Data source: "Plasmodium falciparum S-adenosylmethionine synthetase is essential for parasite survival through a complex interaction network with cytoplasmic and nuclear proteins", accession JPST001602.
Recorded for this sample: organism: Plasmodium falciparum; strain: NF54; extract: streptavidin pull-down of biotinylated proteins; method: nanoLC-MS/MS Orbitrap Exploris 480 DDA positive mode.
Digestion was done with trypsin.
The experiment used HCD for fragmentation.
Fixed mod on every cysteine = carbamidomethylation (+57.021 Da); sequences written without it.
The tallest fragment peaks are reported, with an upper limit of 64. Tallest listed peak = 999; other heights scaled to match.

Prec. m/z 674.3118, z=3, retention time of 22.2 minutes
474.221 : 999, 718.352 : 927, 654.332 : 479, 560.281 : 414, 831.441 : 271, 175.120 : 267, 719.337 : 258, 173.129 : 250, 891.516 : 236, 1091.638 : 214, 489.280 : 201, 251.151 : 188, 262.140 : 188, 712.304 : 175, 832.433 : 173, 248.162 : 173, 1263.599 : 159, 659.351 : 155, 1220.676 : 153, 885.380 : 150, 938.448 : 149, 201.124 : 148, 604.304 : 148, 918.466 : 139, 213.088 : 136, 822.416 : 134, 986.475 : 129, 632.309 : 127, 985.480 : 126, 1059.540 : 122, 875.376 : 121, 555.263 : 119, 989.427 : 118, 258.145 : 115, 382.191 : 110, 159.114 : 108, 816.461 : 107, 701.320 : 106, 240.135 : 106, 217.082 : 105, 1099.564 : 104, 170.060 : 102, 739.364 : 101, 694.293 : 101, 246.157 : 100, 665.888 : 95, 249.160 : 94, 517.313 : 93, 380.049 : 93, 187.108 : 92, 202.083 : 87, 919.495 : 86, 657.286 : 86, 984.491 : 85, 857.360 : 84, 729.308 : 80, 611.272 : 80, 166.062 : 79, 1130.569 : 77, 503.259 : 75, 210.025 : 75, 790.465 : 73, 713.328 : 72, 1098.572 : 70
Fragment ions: 175.120 is y(1), 251.151 is b(2), 382.191 is b(3), 489.280 is y(4), 604.304 is y(5), 611.272 is b(5), 694.293 is b(6)-H2O, 701.320 is y(6)-NH3, 712.304 is b(6), 718.352 is y(6), 831.441 is y(7), 857.360 is b(7)-H2O, 875.376 is b(7), 918.466 is y(8), 989.427 is b(8)
Candidates:
* IHMNDTYNNSINDNSLR - 99%
Mods: none
Chemical formula: C82H129N27O31S
Matched intensity: 29%
Bonds covered: 12 of 16
Observed mass: 2019.914 Da
Residues whose order the peaks leave open: I1-H2, N4-D5, N14-L16
Further peaks fit a co-eluting peptide: KETVTAVLSTTAK (2+), giving 258.145 is b(2), 790.465 is y(8), 891.516 is y(9), 1091.638 is y(11), 1220.676 is y(12)